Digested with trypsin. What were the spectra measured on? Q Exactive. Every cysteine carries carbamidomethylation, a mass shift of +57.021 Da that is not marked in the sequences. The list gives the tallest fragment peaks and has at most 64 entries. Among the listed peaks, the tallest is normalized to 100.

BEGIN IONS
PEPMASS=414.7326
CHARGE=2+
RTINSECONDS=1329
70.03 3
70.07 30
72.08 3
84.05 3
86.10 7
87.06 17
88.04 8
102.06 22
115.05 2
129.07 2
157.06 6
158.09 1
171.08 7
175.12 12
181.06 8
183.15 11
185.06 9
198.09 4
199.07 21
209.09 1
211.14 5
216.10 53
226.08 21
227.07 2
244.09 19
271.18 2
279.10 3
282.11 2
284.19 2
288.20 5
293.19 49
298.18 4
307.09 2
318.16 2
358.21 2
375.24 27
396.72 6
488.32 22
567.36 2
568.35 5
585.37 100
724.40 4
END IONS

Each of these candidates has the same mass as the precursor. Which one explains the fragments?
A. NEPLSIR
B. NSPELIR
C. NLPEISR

A

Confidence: 99%
Annotation: 585.37 -> y5+; 216.10 -> a2+; 293.19 -> y5++; 70.07 -> imm P; 375.24 -> y3+; 488.32 -> y4+; 102.06 -> imm E; 226.08 -> b2-H2O+; 244.09 -> b2+; 87.06 -> a1+; 175.12 -> y1+; 183.15 -> PL-CO internal; 86.10 -> imm L/I; 211.14 -> PL internal; 288.20 -> y2+; 568.35 -> y5-NH3+; 298.18 -> PLS internal; 84.05 -> imm E-H2O; 358.21 -> y3-NH3+; 567.36 -> y5-H2O+; 284.19 -> y5-H2O++; 227.07 -> b2-NH3+; 271.18 -> y2-NH3+; 158.09 -> y1-NH3+